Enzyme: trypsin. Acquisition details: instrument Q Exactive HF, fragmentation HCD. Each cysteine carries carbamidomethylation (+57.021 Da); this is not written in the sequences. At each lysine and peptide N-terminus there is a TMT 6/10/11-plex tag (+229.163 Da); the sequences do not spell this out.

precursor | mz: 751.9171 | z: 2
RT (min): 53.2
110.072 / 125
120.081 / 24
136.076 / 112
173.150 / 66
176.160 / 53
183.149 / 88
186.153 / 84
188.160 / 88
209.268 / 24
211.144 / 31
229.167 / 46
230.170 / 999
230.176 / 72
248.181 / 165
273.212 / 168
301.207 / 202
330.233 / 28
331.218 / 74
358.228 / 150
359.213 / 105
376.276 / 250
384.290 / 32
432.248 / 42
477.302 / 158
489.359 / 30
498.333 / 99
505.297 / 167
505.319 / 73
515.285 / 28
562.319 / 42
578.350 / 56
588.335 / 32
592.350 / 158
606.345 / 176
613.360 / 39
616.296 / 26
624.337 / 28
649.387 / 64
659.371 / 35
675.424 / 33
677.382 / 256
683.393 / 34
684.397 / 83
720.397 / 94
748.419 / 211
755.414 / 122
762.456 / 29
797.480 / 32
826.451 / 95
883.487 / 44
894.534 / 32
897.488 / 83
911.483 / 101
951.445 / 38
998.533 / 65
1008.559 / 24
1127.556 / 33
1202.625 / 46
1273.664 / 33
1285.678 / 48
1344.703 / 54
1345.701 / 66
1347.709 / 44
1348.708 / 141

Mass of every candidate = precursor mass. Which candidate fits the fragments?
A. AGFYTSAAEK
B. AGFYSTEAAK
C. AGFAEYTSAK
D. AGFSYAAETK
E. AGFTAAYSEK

E

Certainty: secure
Identified fragments:
whole tag 230.170
b5 677.382
y1 376.276
b6 748.419
b1 301.207
b4 606.345
a1 273.212
b3 505.297
a3 477.302
y3 592.350
b2 358.228
y4 755.414
immonium Y 136.076
b7 911.483
y5 826.451
y6 897.488
y2 505.319
a5 649.387
a4 578.350
y9 1202.625
a7 883.487
b5-18 659.371
b9 1127.556
b4-18 588.335
a2 330.233
immonium F 120.081